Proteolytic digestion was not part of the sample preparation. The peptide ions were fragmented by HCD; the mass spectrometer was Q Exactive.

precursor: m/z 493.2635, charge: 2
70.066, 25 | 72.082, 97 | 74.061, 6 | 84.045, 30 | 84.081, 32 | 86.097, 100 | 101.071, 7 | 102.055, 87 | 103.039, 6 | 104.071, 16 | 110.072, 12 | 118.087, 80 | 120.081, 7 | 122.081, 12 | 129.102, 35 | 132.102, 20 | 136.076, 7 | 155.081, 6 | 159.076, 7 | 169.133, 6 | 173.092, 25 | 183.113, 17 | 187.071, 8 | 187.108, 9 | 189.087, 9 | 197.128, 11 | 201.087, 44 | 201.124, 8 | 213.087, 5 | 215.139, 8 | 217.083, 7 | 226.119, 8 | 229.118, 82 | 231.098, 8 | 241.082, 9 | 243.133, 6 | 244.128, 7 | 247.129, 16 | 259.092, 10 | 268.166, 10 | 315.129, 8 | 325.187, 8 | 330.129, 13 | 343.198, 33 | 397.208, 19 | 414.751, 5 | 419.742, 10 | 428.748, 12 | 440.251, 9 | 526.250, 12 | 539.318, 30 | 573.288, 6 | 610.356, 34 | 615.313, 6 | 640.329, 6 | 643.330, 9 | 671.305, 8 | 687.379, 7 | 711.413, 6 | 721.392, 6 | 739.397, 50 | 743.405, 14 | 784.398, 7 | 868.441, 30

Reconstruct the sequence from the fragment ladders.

From precursor m/z 493.2635 and charge 2+, the neutral mass comes to 984.512 Da.

y series read C-terminus first; origin at water plus a proton (19.018):
y1 118.087: +99.069 = V
y2 247.129: +129.042 = E
y? 643.330: +396.201 = an open gap
Intact peptide (MH+) less the final y ion: 342.19 = tentatively R + W, order unknown

b series, read from the N-terminus, starting from a proton (1.007):
b2 244.128: +243.121 = tentatively D + K, or G + W, or R + S, order unknown
b3 343.198: +99.070 = V
b4 440.251: +97.053 = P
b5 539.318: +99.067 = V
b6 610.356: +71.038 = A
b7 739.397: +129.041 = E
b8 868.441: +129.044 = E
What is left from the last b ion to MH+ less water: 99.07 = V

Partial sequence: {243.121}VPVAEEV.

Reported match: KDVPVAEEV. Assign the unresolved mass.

Gap 243.121 -> KD (243.122)
Total: 984.513 Da calculated, 984.512 Da from the precursor.

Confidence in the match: 99%
Fragment annotation: {"70.066": "imm P", "72.082": "imm V", "84.045": "imm E-H2O", "84.081": "imm K-NH3", "102.055": "imm E", "118.087": "y(1)", "169.133": "VP-CO internal", "173.092": "AE-CO internal", "197.128": "VP internal", "201.087": "AE internal", "226.119": "b(2)-H2O", "229.118": "y(2)-H2O", "231.098": "EE-CO internal", "241.082": "EE-H2O internal", "244.128": "b(2)", "247.129": "y(2)", "259.092": "EE internal", "268.166": "PVA internal", "325.187": "b(3)-H2O", "330.129": "AEE internal", "343.198": "b(3)", "397.208": "PVAE internal", "440.251": "b(4)", "526.250": "PVAEE internal", "539.318": "b(5)", "610.356": "b(6)", "643.330": "y(6)", "721.392": "b(7)-H2O", "739.397": "b(7)", "868.441": "b(8)"}